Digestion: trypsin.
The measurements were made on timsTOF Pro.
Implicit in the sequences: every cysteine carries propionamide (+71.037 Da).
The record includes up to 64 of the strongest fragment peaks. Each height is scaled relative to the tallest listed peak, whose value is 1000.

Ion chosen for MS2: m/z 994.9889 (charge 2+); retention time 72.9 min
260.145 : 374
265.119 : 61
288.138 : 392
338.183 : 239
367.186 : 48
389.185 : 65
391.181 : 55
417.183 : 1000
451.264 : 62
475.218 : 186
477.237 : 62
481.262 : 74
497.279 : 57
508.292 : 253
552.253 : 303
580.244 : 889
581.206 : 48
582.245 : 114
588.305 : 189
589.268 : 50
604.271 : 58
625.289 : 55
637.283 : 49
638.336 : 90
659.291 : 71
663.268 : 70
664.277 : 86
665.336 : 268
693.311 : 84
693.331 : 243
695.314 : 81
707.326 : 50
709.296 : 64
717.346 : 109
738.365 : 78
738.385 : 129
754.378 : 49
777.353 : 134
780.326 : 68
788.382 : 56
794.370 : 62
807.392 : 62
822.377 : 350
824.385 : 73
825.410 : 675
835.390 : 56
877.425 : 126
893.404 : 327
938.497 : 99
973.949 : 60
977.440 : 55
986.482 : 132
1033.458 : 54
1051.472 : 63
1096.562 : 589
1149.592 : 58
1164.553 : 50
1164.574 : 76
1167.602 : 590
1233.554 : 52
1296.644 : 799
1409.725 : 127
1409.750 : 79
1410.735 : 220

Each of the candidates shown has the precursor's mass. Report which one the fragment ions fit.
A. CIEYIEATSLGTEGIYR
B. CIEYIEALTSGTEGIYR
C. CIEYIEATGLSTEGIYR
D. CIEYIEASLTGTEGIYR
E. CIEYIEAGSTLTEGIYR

It is C, CIEYIEATGLSTEGIYR. b and y ions matched: 14 for A, 14 for B, 18 for C, 14 for D and 14 for E.

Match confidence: near certain
Ion assignments:
338.183,y2
451.264,y3
508.292,y4
738.385,y6
825.410,y7
938.497,y8
1096.562,y10
1167.602,y11
1296.644,y12
1409.725,y13
288.138,b2
417.183,b3
580.244,b4
693.331,b5
822.377,b6
893.404,b7
1051.472,b9
1164.553,b10
807.392,y7-H2O
1149.592,y11-H2O
1033.458,b9-H2O
260.145,a2
389.185,a3
552.253,a4
665.336,a5
986.482,p-NH3^2
477.237,int. YIEA